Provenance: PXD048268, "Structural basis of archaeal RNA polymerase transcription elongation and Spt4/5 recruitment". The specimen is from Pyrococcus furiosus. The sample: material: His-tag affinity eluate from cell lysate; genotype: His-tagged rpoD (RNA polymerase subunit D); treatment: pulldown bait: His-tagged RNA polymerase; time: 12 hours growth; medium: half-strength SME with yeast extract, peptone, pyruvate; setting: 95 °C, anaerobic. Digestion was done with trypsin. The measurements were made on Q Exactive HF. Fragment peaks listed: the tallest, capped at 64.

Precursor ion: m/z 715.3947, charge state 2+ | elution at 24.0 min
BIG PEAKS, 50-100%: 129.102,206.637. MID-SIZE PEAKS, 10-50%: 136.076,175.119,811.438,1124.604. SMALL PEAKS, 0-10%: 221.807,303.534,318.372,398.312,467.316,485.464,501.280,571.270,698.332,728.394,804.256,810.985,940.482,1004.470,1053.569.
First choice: KLAIEM(+15.99)GAVGPTAR [90%]
Matched intensity: 29%
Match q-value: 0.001
Source protein: Membrane-bound hydrogenase subunit alpha (mbhL, Q8U0Z6)
Location: 209-222
Measured neutral mass: 1428.775 Da
Assignments: y1 = 175.119; y12-CH4SO = 1124.604; y9-CH4SO = 811.438; y10-CH4SO = 940.482; y5 = 501.280; y8 = 728.394; y10 = 1004.470; y11-CH4SO = 1053.569